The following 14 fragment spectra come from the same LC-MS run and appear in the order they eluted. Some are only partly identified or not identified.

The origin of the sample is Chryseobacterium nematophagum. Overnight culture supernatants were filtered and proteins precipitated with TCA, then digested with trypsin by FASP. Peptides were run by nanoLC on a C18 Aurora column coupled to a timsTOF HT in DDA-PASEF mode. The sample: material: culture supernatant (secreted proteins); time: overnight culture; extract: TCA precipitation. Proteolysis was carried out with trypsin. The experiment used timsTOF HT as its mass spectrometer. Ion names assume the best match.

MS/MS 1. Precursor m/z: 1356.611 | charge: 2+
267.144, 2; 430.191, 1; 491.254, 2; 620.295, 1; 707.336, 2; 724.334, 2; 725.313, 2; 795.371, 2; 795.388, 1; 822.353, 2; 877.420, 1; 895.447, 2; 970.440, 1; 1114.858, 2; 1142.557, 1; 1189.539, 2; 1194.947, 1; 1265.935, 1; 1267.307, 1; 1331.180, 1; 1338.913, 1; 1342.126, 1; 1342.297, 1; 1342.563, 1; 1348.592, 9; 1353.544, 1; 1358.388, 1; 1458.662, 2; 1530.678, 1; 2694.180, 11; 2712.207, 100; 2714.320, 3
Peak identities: 491.254 (y4); 707.336 (y6 +SE); 1530.678 (y13); 724.334 (b6); 795.371 (b7 +A); 1458.662 (b13); 267.144 (b3-H2O); 877.420 (b8-NH3); 2712.207 (p)
Shortlist: {"NGIEFYAVNSSFEGEVFDSETQSR": "90%"}

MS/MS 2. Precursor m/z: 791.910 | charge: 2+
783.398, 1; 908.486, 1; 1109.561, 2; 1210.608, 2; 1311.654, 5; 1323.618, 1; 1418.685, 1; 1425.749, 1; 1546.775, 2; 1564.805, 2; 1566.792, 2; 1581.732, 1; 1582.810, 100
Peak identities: 908.486 (y7); 1109.561 (y9 +SN); 1210.608 (y10 +T); 1311.654 (y11 +T); 1323.618 (b12); 1418.685 (b13-H2O); 783.398 (p-NH3++); 1582.810 (p)
Shortlist: {"GTLTTSNYREEALK": "90%"}

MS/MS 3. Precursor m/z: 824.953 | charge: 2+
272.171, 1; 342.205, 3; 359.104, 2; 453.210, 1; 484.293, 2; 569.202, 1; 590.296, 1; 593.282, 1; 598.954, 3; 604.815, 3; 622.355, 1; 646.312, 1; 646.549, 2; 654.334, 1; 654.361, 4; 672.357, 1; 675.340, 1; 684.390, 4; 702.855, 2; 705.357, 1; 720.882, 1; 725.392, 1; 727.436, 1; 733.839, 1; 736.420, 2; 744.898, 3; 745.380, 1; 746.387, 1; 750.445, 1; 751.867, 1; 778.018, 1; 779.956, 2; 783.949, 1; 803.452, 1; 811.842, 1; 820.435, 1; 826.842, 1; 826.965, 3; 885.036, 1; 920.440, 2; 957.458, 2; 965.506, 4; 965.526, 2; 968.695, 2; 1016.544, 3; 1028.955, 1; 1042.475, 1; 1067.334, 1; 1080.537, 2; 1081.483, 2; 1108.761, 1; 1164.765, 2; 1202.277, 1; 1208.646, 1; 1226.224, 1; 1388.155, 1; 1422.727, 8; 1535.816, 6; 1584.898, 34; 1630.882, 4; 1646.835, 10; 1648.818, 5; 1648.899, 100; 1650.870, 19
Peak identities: 965.506 (y8); 1080.537 (y9 +D); 1208.646 (y10 +K); 604.815 (y10++); 654.361 (y11++ +V); 1422.727 (y12 +D); 1535.816 (y13 +L); 342.205 (b3 +ILD); 684.390 (b6 +VKD); 1016.544 (y9-CH4SO); 622.355 (y11-CH4SO++); 702.855 (y12-H2O++); 1648.899 (p)
Shortlist: {"ILDVKDAM[Oxidation]TETLKR": "90%"}

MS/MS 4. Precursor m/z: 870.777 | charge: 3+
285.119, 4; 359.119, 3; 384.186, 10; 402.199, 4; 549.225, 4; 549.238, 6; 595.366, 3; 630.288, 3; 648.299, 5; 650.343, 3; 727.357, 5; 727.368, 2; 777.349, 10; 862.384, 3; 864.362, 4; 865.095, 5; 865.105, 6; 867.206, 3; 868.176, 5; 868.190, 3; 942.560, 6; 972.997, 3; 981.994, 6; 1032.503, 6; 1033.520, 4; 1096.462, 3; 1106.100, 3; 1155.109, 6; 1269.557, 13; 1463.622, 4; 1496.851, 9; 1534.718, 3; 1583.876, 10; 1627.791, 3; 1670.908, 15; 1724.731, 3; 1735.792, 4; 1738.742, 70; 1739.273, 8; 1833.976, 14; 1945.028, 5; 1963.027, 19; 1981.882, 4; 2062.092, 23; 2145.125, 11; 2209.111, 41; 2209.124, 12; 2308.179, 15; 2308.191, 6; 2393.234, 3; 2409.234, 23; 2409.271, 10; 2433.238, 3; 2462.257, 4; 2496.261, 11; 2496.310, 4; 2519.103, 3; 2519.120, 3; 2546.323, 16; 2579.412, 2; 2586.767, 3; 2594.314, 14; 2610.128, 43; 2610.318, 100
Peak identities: 595.366 (y5); 942.560 (y8 +PLH); 1496.851 (y13); 1583.876 (y14 +S); 1670.908 (y15 +S); 1833.976 (y16 +Y); 1963.027 (y17 +E); 2062.092 (y18 +V); 2209.124 (y19 +M[Oxidation]); 2308.191 (y20 +V); 2409.234 (y21 +T); 2496.261 (y22 +S); 402.199 (b4); 549.238 (b5 +M[Oxidation]); 648.299 (b6 +V); 777.349 (b7 +E); 1945.028 (y17-H2O); 972.997 (y17-H2O++); 2145.125 (y19-CH4SO); 285.119 (b3-H2O); 384.186 (b4-H2O); 630.288 (b6-H2O); 1096.462 (b10-H2O); 865.095 (p-NH3+++); 2610.318 (p)
Shortlist: {"NSTVM[Oxidation]VEYSSPNTNKPLHLGHIR": "99%"}

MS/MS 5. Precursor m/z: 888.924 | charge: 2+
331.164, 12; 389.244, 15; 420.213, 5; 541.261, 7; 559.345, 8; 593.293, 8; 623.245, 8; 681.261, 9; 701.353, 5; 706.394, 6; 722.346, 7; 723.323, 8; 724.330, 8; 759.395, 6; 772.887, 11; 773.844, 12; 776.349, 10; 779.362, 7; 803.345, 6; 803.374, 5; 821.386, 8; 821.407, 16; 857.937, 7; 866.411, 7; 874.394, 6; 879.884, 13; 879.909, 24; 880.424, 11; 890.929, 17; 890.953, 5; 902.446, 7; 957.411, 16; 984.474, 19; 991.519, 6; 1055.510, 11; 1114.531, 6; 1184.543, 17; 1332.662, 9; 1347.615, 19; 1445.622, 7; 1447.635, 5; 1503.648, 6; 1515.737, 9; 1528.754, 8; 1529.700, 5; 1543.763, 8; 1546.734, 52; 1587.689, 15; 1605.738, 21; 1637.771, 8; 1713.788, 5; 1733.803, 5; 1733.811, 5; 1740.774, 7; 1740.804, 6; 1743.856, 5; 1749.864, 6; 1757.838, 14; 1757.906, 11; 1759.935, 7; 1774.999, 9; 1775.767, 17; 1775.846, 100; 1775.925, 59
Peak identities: 389.244 (y3 +LEK); 559.345 (y5 +GI); 821.407 (y7 +DM[Oxidation]); 984.474 (y8 +Y); 1055.510 (y9 +A); 1184.543 (y10 +E); 1347.615 (y11 +Y); 593.293 (b6); 879.909 (p-H2O++); 331.164 (internal ATSA)
Shortlist: {"VATSAYEAYDM[Oxidation]GILEK": "99%"}

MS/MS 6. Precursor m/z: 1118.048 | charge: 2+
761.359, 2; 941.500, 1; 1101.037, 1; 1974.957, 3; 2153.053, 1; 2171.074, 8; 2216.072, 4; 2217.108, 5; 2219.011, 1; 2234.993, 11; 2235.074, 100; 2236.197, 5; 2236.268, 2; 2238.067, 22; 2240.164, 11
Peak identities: 941.500 (y9); 1974.957 (y19); 761.359 (b7); 2235.074 (p)
Shortlist: {"IM[Oxidation]KGEADAM[Oxidation]SLDGGYLYIAGK": "60%"}

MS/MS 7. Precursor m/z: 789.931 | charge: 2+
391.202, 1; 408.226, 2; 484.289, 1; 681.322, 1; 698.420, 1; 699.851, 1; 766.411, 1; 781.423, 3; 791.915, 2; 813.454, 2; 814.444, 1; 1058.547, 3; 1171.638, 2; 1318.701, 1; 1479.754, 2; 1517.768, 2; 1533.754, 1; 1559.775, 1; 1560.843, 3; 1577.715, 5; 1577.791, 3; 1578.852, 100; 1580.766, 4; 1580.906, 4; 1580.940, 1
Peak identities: 408.226 (y3 +FNK); 766.411 (y7); 484.289 (b4); 698.420 (b6 +TL); 813.454 (b7 +D); 1058.547 (b10 +STG); 1171.638 (b11 +I); 1318.701 (b12 +F); 391.202 (y3-NH3); 781.423 (p-NH3++); 1578.852 (p)
Shortlist: {"VRIDTLDSTGIFNK": "90%"}

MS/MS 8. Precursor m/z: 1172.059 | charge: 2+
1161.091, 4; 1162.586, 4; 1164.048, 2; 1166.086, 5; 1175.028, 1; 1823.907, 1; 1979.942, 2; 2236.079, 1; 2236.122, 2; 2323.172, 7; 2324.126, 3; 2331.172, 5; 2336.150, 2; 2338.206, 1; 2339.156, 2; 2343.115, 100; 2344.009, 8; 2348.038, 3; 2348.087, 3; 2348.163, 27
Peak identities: 1823.907 (y16); 2343.115 (p)
Shortlist: {"NNQYPMPLYSEGKDEVFVGR": "60%"}

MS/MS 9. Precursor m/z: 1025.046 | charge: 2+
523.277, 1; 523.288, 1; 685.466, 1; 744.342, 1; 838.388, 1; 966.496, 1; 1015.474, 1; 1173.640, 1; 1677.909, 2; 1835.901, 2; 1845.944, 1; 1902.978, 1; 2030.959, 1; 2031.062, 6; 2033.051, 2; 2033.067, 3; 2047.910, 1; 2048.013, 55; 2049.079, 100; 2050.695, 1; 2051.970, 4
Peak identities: 523.288 (y4); 838.388 (y7 +AED); 966.496 (y8 +K); 1677.909 (y14); 744.342 (b6); 1902.978 (b16); 2049.079 (p)
Shortlist: {"ELEEKDLLLKAEDYVNK": "90%"}

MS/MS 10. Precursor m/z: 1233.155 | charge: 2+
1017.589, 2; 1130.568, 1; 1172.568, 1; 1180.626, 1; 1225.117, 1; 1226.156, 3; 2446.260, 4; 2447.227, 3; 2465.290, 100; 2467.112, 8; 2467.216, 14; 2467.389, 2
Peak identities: 1017.589 (y9); 1180.626 (y10 +Y); 1172.568 (b11); 2465.290 (p)
Shortlist: {"EIAMANSDVQIIYPVHLNPNVK": "60%"}

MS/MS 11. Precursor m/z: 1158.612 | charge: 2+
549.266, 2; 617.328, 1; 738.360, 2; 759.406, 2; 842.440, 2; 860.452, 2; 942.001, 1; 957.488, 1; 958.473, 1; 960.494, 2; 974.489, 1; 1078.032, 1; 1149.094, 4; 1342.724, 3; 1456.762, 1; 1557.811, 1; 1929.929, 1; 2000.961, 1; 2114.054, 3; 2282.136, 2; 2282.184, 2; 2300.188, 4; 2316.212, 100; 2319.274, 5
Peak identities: 960.494 (y9); 1342.724 (y13); 1456.762 (y14 +N); 1557.811 (y15 +T); 549.266 (b5); 759.406 (b7 +PI); 860.452 (b8 +T); 974.489 (b9 +N); 842.440 (b8-H2O); 2316.212 (p)
Shortlist: {"LGTYNPITNPATIDLNVDSAVK": "60%"}

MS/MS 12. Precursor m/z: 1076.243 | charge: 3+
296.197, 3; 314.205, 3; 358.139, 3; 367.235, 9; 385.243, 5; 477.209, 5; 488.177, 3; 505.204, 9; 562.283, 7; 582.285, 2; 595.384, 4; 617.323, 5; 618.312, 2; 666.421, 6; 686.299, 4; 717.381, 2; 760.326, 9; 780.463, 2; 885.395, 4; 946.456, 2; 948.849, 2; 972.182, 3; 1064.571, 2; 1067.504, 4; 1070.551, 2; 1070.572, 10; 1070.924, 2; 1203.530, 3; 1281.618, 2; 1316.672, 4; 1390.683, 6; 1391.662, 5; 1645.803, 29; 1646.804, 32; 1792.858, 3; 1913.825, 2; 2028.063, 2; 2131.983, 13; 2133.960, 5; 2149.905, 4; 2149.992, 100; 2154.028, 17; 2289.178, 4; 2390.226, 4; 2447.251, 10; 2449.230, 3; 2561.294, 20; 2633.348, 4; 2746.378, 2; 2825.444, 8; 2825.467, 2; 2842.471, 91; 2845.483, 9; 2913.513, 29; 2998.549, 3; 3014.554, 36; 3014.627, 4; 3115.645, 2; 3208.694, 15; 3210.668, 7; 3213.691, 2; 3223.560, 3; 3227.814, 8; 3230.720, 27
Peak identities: 562.283 (y6); 2028.063 (y18); 2289.178 (y20 +FN); 2390.226 (y21 +T); 2447.251 (y22 +G); 2561.294 (y23 +N); 1316.672 (y24++ +A); 2842.471 (y26 +PL); 2913.513 (y27 +A); 3014.554 (y28 +T); 314.205 (b3 +LVT); 385.243 (b4 +A); 595.384 (b6 +PL); 666.421 (b7 +A); 780.463 (b8 +N); 2825.444 (y26-NH3); 296.197 (b3-H2O); 367.235 (b4-H2O); 1064.571 (b20-H2O++); 1070.572 (p-NH3+++)
Shortlist: {"LVTAPLANGTFNTQDLTLFKDYKLPSSSGK": "90%"}
Probably mixed in: VNEVDEFLNGFSDTAYSNK/2 at m/z 1075.00, with 582.285 (y5); 686.299 (b6); 885.395 (y8); 946.456 (b8); 1203.530 (y11)

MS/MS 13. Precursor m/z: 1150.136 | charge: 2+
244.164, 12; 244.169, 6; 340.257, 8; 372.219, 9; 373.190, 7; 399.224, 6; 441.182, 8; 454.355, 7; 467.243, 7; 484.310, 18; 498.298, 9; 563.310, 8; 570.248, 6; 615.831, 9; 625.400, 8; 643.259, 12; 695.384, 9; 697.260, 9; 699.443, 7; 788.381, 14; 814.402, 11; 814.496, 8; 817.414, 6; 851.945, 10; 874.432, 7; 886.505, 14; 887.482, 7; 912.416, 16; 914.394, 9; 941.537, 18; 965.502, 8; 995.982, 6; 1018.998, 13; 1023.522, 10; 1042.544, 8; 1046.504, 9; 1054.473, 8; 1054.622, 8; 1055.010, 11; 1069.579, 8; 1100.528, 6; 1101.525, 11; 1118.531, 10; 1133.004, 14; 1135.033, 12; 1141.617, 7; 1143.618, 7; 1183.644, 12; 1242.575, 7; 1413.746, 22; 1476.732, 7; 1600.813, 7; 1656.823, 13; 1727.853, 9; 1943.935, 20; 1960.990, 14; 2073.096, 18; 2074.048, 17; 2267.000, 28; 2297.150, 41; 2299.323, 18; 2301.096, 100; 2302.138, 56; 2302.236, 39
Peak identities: 244.164 (y2 +PK); 372.219 (y3 +Q); 699.443 (y6 +TIL); 941.537 (y8 +QN); 1054.622 (y9 +L); 1413.746 (y12 +TEE); 2073.096 (y18); 340.257 (b3 +III); 625.400 (b6 +LGD); 886.505 (b8 +NF); 1600.813 (b14); 1141.617 (p-NH3++)
Shortlist: {"IIILGDNFTEELQNTILQPK": "90%"}

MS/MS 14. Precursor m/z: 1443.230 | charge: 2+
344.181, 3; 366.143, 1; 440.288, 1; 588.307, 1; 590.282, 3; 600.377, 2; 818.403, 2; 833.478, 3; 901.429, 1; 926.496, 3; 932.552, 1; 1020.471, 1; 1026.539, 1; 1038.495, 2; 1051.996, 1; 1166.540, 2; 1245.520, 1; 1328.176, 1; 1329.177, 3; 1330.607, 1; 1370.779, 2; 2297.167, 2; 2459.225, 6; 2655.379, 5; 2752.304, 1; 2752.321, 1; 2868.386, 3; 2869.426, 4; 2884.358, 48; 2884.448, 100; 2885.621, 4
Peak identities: 833.478 (y7); 932.552 (y8 +V); 1370.779 (y12); 2459.225 (y21); 2655.379 (y23 +PV); 1328.176 (y23++); 590.282 (b5); 818.403 (b7 +ID); 1038.495 (b9 +GY); 1166.540 (b10 +Q); 1020.471 (b9-H2O)
Shortlist: {"ETPVYIDGYQFSDPDILVYAEILPK": "90%"}